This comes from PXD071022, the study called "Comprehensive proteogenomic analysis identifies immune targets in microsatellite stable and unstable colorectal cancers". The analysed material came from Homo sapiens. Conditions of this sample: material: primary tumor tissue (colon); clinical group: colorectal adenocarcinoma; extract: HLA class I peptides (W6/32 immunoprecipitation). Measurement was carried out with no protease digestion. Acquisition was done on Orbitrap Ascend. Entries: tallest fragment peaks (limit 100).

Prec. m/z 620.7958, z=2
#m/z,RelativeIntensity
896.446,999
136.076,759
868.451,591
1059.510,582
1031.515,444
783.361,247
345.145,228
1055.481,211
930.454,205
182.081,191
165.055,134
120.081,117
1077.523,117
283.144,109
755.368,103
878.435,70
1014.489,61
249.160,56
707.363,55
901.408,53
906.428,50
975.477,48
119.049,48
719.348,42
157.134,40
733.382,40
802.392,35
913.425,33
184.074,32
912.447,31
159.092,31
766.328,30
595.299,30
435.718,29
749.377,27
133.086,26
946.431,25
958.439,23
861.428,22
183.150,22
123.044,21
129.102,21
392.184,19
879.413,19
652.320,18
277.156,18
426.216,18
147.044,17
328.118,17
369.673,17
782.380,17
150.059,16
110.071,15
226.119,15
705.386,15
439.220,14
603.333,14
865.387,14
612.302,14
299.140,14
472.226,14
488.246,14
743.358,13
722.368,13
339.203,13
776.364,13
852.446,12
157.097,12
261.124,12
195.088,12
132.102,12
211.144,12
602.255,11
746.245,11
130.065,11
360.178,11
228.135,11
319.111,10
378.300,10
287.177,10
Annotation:
182.081	y1
345.145	y2
802.392	y6
930.454	y7
1077.523	y8
595.299	b4
652.320	b5
783.361	b6
392.184	b6^2
896.446	b7
1059.510	b8
913.425	y7-NH3
766.328	b6-NH3
878.435	b7-H2O
879.413	b7-NH3
283.144	a2
755.368	a6
868.451	a7
1031.515	a8
249.160	internal LY-CO
277.156	internal LY
120.081	imm. F
136.076	imm. Y
First choice: YFQRGMLYY (99%)
Chemical formula: C60H81N13O14S
Calculated mass: 1239.5747 Da
Precursor mass error: +1.9 ppm
Share of listed intensity explained: 76%
Cleavages seen: 8 of 8
Source protein: Neutrophil cytosol factor 2 (NCF2, P19878)
Protein's organism: Homo sapiens
Precursor neutral mass: 1239.577 Da
Residues the ladder does not order: none